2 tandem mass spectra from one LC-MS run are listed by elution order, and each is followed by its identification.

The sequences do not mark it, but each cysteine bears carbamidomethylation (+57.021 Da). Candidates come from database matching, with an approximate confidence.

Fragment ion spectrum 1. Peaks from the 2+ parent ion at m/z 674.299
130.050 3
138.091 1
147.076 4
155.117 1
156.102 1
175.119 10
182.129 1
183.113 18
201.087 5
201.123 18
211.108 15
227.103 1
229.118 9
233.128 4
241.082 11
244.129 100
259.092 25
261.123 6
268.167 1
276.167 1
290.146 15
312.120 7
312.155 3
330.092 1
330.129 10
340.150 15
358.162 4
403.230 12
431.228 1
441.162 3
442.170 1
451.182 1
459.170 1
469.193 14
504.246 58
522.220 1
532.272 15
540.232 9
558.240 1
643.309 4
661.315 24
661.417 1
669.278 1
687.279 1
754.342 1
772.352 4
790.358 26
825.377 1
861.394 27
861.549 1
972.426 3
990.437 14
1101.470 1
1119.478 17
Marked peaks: 175.119 (y1), 290.146 (y2), 403.230 (y3), 532.272 (y4), 661.315 (y5), 790.358 (y6), 861.394 (y7), 990.437 (y8), 1119.478 (y9), 229.118 (b2), 358.162 (b3), 558.240 (b5), 687.279 (b6), 643.309 (y5-H2O), 772.352 (y6-H2O), 972.426 (y8-H2O), 1101.470 (y9-H2O), 211.108 (b2-H2O), 340.150 (b3-H2O), 469.193 (b4-H2O), 540.232 (b5-H2O), 669.278 (b6-H2O), 201.123 (a2), 201.087 (EA internal), 241.082 (EE-H2O internal), 259.092 (EE internal), 312.120 (EEA-H2O internal), 330.129 (EEA internal), 459.170 (EEAE internal)
Ranking:
* Q(+0.98)VEEAEEEIDR, probability 99%
Calculated mass: 1346.5838 Da

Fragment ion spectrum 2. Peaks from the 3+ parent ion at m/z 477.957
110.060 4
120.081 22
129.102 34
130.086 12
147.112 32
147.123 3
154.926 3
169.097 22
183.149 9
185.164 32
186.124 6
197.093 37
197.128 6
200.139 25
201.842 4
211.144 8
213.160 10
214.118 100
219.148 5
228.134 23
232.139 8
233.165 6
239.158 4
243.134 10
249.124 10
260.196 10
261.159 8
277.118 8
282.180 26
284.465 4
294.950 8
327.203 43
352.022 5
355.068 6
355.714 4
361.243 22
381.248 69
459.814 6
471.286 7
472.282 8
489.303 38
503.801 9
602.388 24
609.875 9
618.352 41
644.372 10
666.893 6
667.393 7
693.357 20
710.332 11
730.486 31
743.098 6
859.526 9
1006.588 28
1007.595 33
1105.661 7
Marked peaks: 147.112 (y1), 260.196 (y2), 361.243 (y3), 489.303 (y4), 602.388 (y5), 730.486 (y6), 859.526 (y7), 1006.588 (y8), 503.801 (y8++), 1105.661 (y9), 609.875 (y10++), 666.893 (y11++), 214.118 (b2), 327.203 (b3), 472.282 (b8++), 129.102 (y1-H2O), 130.086 (y1-NH3), 471.286 (y4-H2O), 197.093 (b2-NH3), 186.124 (a2), 185.164 (LV-CO internal), 200.139 (NL-CO internal), 213.160 (LV internal), 228.134 (NL internal), 249.124 (FE-CO internal), 277.118 (FE internal), 120.081 (imm F), 667.393 (y11++ M+1), 1007.595 (y8 M+1)
Ranking:
* VNLVFEKIQTLK, probability 99%
Calculated mass: 1430.8497 Da

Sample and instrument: This sample is of Homo sapiens origin. Enzyme used for proteolysis: trypsin. Frag. method: HCD.